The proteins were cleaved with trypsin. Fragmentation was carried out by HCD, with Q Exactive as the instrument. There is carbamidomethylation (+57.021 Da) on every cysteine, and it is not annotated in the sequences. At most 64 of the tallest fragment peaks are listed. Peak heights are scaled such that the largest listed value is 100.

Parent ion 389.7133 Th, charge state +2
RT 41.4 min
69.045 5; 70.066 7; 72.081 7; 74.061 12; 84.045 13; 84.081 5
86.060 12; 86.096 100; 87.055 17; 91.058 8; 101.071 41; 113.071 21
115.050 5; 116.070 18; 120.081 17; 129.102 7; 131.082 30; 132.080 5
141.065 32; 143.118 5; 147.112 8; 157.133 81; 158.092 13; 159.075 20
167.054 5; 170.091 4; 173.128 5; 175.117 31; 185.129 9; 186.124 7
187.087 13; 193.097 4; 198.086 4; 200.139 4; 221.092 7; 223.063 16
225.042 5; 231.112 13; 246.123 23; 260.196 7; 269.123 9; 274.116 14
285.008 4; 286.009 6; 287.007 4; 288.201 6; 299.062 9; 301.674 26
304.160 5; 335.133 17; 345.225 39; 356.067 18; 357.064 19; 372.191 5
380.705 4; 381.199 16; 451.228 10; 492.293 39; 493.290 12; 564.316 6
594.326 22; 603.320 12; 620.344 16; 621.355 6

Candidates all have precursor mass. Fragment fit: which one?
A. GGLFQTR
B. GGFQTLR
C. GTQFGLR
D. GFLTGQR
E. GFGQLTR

Answer: C (GTQFGLR).

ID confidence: 0.99
Peak identities: 74.06 (immonium T); 84.05 (immonium Q-NH3); 86.10 (immonium L/I); 101.07 (immonium Q); 120.08 (immonium F); 131.08 (a2); 141.07 (b2-H2O); 158.09 (y1-NH3); 159.08 (b2); 175.12 (y1); 269.12 (b3-H2O); 288.20 (y2); 345.23 (y3); 380.71 (prec-H2O++); 381.20 (prec-NH3++); 492.29 (y4); 603.32 (y5-NH3); 620.34 (y5)